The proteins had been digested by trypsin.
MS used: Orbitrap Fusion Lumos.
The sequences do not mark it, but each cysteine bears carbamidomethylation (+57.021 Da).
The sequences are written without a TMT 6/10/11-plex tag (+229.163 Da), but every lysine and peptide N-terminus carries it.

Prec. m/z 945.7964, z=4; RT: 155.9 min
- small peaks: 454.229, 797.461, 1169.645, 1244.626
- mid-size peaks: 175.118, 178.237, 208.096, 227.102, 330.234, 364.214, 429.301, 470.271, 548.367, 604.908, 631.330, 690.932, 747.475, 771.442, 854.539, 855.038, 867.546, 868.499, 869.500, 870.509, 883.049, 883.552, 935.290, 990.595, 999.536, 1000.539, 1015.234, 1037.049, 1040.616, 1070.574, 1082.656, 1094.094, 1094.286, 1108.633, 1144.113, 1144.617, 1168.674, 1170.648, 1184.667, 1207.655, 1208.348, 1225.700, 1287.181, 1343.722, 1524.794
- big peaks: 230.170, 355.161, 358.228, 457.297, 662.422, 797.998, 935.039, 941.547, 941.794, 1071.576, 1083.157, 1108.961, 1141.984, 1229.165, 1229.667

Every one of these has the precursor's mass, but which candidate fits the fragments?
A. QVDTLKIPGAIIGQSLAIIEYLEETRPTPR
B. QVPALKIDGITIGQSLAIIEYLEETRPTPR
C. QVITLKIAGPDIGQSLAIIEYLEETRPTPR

B (QVPALKIDGITIGQSLAIIEYLEETRPTPR). b and y ions matched to peaks: 13 for A, 20 for B and 13 for C.

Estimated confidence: 99%
Annotated peaks:
y(1)	175.118
y(4)	470.271
y(6)²⁺	364.214
y(10)²⁺	631.330
y(18)²⁺	1037.049
y(20)²⁺	1144.113
y(22)²⁺	1229.165
y(28)³⁺	1108.633
b(1)	358.228
b(2)	457.297
b(6)²⁺	548.367
b(7)²⁺	604.908
b(8)²⁺	662.422
b(9)²⁺	690.932
b(10)²⁺	747.475
b(11)²⁺	797.998
b(12)²⁺	854.539
b(13)²⁺	883.049
b(15)²⁺	990.595
b(17)²⁺	1082.656
y(10)-NH3	1244.626
y(17)-H2O²⁺	999.536
a(1)	330.234
a(2)	429.301
p-NH3⁴⁺	941.547
PALKID internal	867.546
tag ion	230.170
b(12)²⁺ 13C	855.038
b(13)²⁺ 13C	883.552
p-NH3⁴⁺ 13C	941.794
b(17)²⁺ 13C	1083.157
y(20)²⁺ 13C	1144.617
y(22)²⁺ 13C	1229.667